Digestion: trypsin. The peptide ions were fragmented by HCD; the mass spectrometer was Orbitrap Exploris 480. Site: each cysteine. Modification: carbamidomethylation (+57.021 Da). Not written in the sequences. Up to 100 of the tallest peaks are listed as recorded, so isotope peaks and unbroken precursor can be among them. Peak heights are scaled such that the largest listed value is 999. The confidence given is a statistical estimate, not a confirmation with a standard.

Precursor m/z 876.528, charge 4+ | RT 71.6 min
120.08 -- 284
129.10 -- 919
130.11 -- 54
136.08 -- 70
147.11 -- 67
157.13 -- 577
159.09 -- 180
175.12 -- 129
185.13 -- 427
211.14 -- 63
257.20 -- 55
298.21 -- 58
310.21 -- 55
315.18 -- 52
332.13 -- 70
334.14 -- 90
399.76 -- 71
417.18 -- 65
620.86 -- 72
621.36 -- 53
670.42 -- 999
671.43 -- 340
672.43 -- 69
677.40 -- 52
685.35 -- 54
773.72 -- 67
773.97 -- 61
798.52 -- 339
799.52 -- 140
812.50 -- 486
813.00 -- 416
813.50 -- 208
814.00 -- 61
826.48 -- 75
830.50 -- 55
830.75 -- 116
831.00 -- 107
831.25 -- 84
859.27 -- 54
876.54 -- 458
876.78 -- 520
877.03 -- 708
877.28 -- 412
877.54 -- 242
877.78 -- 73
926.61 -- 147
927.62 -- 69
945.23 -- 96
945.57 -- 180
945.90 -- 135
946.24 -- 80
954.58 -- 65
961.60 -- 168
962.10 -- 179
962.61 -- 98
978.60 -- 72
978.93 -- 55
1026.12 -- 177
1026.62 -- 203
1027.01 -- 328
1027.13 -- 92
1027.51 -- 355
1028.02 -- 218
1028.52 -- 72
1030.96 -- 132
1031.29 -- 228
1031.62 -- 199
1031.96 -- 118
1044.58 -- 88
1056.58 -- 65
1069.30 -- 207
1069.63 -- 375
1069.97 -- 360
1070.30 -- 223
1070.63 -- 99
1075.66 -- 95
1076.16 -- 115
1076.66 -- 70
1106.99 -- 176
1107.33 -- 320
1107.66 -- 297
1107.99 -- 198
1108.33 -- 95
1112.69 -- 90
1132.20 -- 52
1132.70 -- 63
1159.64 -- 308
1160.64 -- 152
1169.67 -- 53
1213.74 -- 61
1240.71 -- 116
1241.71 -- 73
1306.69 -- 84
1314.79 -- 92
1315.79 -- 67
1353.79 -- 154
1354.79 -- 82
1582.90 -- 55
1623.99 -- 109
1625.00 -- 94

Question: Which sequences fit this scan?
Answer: {"ALLDGTVFRAPVLVEGIKPLVTTWKKPITIAR": "99%"}

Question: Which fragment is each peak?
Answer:
120.08 → F immonium
157.13 → a2
159.09 → W immonium
175.12 → y1
185.13 → b2
211.14 → int(PL)
257.20 → int(KK)
298.21 → b3
310.21 → int(PVL)
315.18 → int(WK)
399.76 → y7++
620.86 → b12++
621.36 → b12++ isotope
670.42 → y6
671.43 → y6 isotope
672.43 → y6 2nd isotope
677.40 → b13++
798.52 → y7
799.52 → y7 isotope
812.50 → y14++
813.00 → y14++ isotope
813.50 → y14++ 2nd isotope
814.00 → y14++ 3rd isotope
830.50 → y30++++
830.75 → y30++++ isotope
831.00 → y30++++ 2nd isotope
831.25 → y30++++ 3rd isotope
926.61 → y8
927.62 → y8 isotope
945.23 → b26+++
945.57 → b26+++ isotope
945.90 → b26+++ 2nd isotope
946.24 → b26+++ 3rd isotope
961.60 → y17++
962.10 → y17++ isotope
962.61 → y17++ 2nd isotope
1026.12 → y18++
1026.62 → y18++ isotope
1027.13 → y18++ 2nd isotope
1030.96 → y28+++
1031.29 → y28+++ isotope
1031.62 → y28+++ 2nd isotope
1031.96 → y28+++ 3rd isotope
1044.58 → b10
1069.30 → y29+++
1069.63 → y29+++ isotope
1069.97 → y29+++ 2nd isotope
1070.30 → y29+++ 3rd isotope
1075.66 → y19++
1076.16 → y19++ isotope
1076.66 → y19++ 2nd isotope
1106.99 → y30+++
1107.33 → y30+++ isotope
1107.66 → y30+++ 2nd isotope
1107.99 → y30+++ 3rd isotope
1112.69 → y9
1132.20 → y20++
1132.70 → y20++ isotope
1213.74 → y10
1240.71 → b12
1241.71 → b12 isotope
1314.79 → y11
1315.79 → y11 isotope
1353.79 → b13
1354.79 → b13 isotope
1623.99 → y14
1625.00 → y14 isotope